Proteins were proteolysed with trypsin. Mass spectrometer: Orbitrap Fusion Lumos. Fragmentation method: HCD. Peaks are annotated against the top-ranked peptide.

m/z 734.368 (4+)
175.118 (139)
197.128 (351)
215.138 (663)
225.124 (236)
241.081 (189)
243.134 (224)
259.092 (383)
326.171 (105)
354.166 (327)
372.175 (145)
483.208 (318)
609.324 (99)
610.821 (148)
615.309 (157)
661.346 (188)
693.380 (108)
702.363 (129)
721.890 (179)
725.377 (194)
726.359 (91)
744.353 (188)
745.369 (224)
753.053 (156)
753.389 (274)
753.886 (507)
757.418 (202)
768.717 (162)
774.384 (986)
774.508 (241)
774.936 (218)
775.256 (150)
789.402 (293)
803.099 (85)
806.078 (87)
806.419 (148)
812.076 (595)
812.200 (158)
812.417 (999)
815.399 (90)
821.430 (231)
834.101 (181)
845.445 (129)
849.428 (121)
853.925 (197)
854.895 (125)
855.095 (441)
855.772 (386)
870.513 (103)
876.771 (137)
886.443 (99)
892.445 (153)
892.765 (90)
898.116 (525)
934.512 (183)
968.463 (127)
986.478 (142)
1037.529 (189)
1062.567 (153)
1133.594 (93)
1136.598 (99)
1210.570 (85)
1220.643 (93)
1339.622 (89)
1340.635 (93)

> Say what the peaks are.
175.118 is y1 | 821.430 is y6 | 934.512 is y7 | 1062.567 is y8 | 1133.594 is y9 | 1220.643 is y10 | 610.821 is y10++ | 661.346 is y11++ | 725.377 is y13++ | 753.886 is y14++ | 789.402 is y15++ | 853.925 is y16++ | 702.363 is y19+++ | 745.369 is y20+++ | 774.384 is y21+++ | 812.076 is y22+++ | 855.095 is y23+++ | 898.116 is y24+++ | 243.134 is b2 | 372.175 is b3 | 986.478 is b8 | 870.513 is y7-CH4SO | 693.380 is y13-CH4SO++ | 721.890 is y14-CH4SO++ | 225.124 is b2-H2O | 354.166 is b3-H2O | 483.208 is b4-H2O | 968.463 is b8-H2O | 1339.622 is b11-H2O | 1340.635 is b11-NH3 | 215.138 is a2 | 241.081 is internal EE-H2O | 259.092 is internal EE | 812.417 is y22+++ 13C

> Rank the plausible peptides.
ELEEISERLEEAGGATSAQIEM[Oxidation]NKKR - 0.99

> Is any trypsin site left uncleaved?
No cut occurred after R8, K24 and K25, so the count is 3.

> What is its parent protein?
Myosin-2 (Myh2, G3UW82), residues 1149 to 1174 (other genes whose proteins hold it: 2).

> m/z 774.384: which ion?
What appears at m/z 774.384 is y21+++, namely the last 21 residues (SERLEEAGGATSAQIEMNKKR), charge 3+.

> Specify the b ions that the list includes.
b2, b3 and b8.